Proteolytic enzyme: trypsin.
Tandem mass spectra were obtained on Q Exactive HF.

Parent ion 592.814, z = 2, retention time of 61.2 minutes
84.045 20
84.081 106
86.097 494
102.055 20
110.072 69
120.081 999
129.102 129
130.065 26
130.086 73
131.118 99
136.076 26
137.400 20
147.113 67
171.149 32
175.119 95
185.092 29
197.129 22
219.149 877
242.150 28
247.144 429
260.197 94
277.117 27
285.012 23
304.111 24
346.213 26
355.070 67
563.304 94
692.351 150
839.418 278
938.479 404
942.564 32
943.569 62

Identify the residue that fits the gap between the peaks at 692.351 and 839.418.
The spacing of 147.067 matches phenylalanine (F), whose residue mass is 147.068.

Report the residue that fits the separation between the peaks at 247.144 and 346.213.
Taking the difference yields 99.069, in agreement with valine (V), residue mass 99.068.

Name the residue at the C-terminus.
K, lysine.

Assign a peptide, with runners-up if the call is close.
FVVFESSELK
Conf.: very high
Also possible: none

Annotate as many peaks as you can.
imm. E-H2O 84.045, imm. K-NH3 84.081, imm. L/I 86.097, imm. E 102.055, imm. F 120.081, y1-H2O 129.102, y1-NH3 130.086, y1 147.113, a2 219.149, b2 247.144, y2 260.197, FE internal 277.117, b3 346.213, y5 563.304, y6 692.351, y7 839.418, y8 938.479

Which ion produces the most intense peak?
m/z 120.081 corresponds to imm. F, i.e. the immonium ion of phenylalanine.

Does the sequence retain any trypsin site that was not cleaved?
There are none.